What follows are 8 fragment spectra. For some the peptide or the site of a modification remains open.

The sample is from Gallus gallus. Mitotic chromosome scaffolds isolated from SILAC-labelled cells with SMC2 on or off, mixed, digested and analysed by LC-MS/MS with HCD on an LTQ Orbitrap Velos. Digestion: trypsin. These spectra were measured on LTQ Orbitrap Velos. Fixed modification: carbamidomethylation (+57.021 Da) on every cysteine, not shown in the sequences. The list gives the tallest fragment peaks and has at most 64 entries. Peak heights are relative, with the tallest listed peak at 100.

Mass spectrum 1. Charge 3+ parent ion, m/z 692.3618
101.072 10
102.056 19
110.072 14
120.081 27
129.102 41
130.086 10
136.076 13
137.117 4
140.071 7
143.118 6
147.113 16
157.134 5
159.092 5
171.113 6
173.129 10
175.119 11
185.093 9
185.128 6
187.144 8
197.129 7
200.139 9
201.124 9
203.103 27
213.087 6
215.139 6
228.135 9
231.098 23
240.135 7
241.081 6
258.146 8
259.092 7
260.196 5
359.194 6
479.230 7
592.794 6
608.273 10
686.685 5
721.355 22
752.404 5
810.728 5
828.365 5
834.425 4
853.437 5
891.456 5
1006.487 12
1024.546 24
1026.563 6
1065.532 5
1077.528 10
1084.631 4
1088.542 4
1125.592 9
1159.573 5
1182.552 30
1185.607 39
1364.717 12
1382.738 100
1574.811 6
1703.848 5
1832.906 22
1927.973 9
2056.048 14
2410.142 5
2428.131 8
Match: VKEVLNSVEAN[Deamidated]GILETACK [highly likely, 90%]
Modified residues: deamidation on N11
Backbone bonds with an ion: 7 of 18
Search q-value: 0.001
Order taken from the database: V1-E9, G12-I13, T16-C18
Annotation: 147.11 y1, 479.23 y4, 608.27 y5, 721.36 y6, 891.46 y8, 1006.49 y9, 1077.53 y10, 129.10 y1-H2O, 130.09 y1-NH3, 686.69 parent-NH3^3, 102.06 imm(E)

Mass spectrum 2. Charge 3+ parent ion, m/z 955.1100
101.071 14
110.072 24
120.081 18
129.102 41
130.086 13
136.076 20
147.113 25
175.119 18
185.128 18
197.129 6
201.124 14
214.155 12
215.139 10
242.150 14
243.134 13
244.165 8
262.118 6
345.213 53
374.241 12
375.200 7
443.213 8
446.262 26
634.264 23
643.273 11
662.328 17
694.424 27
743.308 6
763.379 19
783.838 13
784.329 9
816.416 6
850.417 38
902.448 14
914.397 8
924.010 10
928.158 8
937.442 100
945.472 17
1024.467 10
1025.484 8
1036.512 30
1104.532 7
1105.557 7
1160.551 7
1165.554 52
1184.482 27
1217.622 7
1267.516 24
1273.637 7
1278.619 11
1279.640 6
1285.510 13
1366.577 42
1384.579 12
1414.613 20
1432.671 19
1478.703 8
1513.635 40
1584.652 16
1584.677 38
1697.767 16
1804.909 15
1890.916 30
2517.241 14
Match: TDLSHGNDASDATVEALEVSSTSETPTK isolated at M+1 [almost certain, 98%]
Modified residues: none
Backbone bonds with an ion: 14 of 27
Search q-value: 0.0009
Source protein: E3 SUMO-protein ligase RanBP2 (LOC776067, A0A8V0YKW9)
Location: 2290-2317
Species: Gallus gallus
Order taken from the database: T1-A12, S23-E24, P26-T27
Annotation: 147.11 y1, 345.21 y3, 446.26 y4, 662.33 y6, 763.38 y7, 850.42 y8, 937.44 y9, 1036.51 y10, 1165.55 y11, 1278.62 y12, 1478.70 y14, 1184.48 b12, 1285.51 b13, 643.27 b13^2, 1384.58 b14, 1513.64 b15, 1584.68 b16, 1697.77 b17, 129.10 y1-H2O, 130.09 y1-NH3, 1267.52 b13-H2O, 634.26 b13-H2O^2, 1366.58 b14-H2O, 783.84 b16-H2O^2, 784.33 b16-NH3^2, 185.13 int AL, 201.12 int LS, 215.14 int LE-CO, 243.13 int LE, 443.21 int EALE, 110.07 imm(H)

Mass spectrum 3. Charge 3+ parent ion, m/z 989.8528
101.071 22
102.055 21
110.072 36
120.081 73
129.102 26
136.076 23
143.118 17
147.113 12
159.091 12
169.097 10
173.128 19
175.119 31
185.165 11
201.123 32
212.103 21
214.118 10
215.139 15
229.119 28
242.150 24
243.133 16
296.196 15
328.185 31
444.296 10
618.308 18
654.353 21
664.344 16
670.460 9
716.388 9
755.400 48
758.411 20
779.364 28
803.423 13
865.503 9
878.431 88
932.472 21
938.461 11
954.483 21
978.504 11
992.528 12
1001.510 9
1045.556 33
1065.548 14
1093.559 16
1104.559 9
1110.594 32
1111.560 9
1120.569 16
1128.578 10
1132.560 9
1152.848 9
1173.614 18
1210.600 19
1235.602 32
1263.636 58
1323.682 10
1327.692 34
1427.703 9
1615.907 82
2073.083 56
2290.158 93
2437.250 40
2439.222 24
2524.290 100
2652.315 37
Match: ISIQSFANARPYLTTECEDVLLVLGR isolated at M+2 [more likely than not, 75%]; or something unlisted [less likely, 25%]
Annotation: 175.12 y1, 444.30 y4, 670.46 y6, 1173.61 y10, 2290.16 y20, 2437.25 y21, 2524.29 y22, 2652.32 y23, 201.12 b2, 932.47 b9, 1210.60 y21-NH3^2, 296.20 b3-H2O, 173.13 a2, 328.19 int DVL, 101.07 imm(Q), 102.06 imm(E), 120.08 imm(F), 136.08 imm(Y)

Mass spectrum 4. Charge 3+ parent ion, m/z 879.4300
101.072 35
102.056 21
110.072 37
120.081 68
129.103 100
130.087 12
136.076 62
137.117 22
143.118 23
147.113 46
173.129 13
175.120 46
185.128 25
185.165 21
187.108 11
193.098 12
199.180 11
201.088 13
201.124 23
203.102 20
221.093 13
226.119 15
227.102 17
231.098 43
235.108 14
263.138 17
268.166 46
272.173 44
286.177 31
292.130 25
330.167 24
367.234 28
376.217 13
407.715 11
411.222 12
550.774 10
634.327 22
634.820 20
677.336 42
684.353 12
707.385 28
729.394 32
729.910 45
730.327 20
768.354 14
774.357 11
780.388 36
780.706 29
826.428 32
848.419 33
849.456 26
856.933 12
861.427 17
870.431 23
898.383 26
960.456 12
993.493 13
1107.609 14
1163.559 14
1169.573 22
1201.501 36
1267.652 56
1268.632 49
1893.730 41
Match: VYVEEESSPPLLESDQTEQVTQK isolated at M+1 [about even, 60%]; or something unlisted [about even, 40%]
Annotation: 147.11 y1, 376.22 y3, 1163.56 y10, 856.93 y15^2, 263.14 b2, 129.10 y1-H2O, 130.09 y1-NH3, 848.42 y15-NH3^2, 101.07 imm(Q), 102.06 imm(E), 136.08 imm(Y)

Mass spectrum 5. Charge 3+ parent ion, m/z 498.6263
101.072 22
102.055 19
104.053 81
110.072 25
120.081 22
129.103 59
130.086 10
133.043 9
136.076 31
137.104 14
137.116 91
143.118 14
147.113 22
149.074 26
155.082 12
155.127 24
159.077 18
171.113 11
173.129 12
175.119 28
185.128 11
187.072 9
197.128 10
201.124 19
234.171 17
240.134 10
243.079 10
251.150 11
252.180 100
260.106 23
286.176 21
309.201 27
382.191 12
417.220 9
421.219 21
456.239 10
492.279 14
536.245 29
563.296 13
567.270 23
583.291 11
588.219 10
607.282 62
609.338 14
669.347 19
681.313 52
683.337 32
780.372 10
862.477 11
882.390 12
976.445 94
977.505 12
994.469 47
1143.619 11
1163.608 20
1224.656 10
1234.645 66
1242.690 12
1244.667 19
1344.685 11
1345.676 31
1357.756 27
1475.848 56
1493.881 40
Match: K[Label:13C(6)15N(2)]IEELQK[Label:13C(6)15N(2)]EEVPK[Label:13C(6)15N(2)] [about even, 60%]; or something unlisted [about even, 40%]
Annotation: 155.13 y1, 252.18 y2, 609.34 y5, 1244.67 y10, 1357.76 y11, 1143.62 b9, 1242.69 b10, 137.12 y1-H2O, 234.17 y2-H2O, 101.07 imm(Q), 102.06 imm(E)

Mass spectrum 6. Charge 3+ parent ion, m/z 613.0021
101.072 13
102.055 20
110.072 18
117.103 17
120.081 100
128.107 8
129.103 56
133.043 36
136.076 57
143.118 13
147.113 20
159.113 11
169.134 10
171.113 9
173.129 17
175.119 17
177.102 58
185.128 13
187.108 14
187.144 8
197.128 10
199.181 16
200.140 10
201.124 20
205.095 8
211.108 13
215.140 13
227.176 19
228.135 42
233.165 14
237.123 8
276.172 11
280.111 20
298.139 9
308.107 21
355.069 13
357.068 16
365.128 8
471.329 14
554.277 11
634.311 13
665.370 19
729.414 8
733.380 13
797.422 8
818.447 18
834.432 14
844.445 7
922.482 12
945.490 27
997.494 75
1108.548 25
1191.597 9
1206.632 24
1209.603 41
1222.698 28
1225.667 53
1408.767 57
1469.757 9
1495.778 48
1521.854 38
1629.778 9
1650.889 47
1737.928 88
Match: no confident match

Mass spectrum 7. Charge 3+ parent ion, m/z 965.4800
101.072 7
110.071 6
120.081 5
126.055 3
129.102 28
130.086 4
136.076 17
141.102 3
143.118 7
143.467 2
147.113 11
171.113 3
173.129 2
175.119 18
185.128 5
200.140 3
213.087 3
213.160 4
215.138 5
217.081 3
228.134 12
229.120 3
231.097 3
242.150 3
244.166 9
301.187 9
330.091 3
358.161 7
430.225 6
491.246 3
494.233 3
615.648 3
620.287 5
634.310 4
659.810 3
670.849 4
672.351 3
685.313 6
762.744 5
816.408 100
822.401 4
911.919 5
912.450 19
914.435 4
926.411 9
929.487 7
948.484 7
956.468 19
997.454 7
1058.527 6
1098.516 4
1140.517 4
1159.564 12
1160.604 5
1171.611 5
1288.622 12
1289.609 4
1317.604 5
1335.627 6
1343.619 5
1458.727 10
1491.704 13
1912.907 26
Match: KYVQAGGNTAEESVGIETEIPVEENTK isolated at M+2 [highly likely, 90%]
Modified residues: none
Backbone bonds with an ion: 9 of 26
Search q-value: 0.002
Source protein: Nuclear valosin-containing protein-like (NVL, A0A8V0YYD7)
Location: 493-519
Species: Gallus gallus
Order taken from the database: K1-V14, E17-T18, P21-V22, E24-T26
Annotation: 147.11 y1, 491.25 y4, 620.29 y5, 816.41 y7, 929.49 y8, 1058.53 y9, 1288.62 y11, 1458.73 y13, 1491.70 b15, 129.10 y1-H2O, 130.09 y1-NH3, 1317.60 b13-H2O, 143.12 int GI-CO, 171.11 int GI, 200.14 int VQ-CO, 213.09 int ET-H2O, 217.08 int ES, 228.13 int VQ, 231.10 int ET, 358.16 int VEE, 101.07 imm(Q), 136.08 imm(Y)

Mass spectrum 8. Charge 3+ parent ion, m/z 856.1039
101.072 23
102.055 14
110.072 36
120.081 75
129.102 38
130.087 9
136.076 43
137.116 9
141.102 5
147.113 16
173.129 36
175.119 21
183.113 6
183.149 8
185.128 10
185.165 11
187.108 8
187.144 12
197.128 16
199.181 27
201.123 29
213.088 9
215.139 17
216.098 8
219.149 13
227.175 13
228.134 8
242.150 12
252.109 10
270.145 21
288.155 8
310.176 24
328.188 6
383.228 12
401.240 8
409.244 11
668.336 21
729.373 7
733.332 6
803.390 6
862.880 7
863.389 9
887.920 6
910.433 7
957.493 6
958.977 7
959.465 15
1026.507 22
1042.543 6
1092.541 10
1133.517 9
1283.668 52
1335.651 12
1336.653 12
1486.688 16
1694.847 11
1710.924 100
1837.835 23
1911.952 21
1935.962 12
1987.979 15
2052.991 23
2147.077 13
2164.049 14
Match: LSSLLTILNCDPFPLHANM[Oxidation]HQK isolated at M+1 [highly likely, 90%]
Modified residues: oxidation on M19
Backbone bonds with an ion: 8 of 21
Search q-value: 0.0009
Source protein: ATP-dependent RNA helicase (DDX24, A0A8V0Z289)
Location: 568-589
Species: Gallus gallus
Order taken from the database: L1-S2, T6-I7, N9-D11, P12-Q21
Annotation: 147.11 y1, 1335.65 y11, 668.34 y11^2, 862.88 y14^2, 1837.84 y15, 1026.51 y17^2, 201.12 b2, 288.16 b3, 401.24 b4, 129.10 y1-H2O, 130.09 y1-NH3, 910.43 y15-H2O^2, 1987.98 y17-CH4SO, 2147.08 y18-H2O, 183.11 b2-H2O, 270.15 b3-H2O, 383.23 b4-H2O, 173.13 a2, 101.07 imm(Q), 110.07 imm(H), 120.08 imm(F), 863.39 y14^2+i, 1336.65 y11+i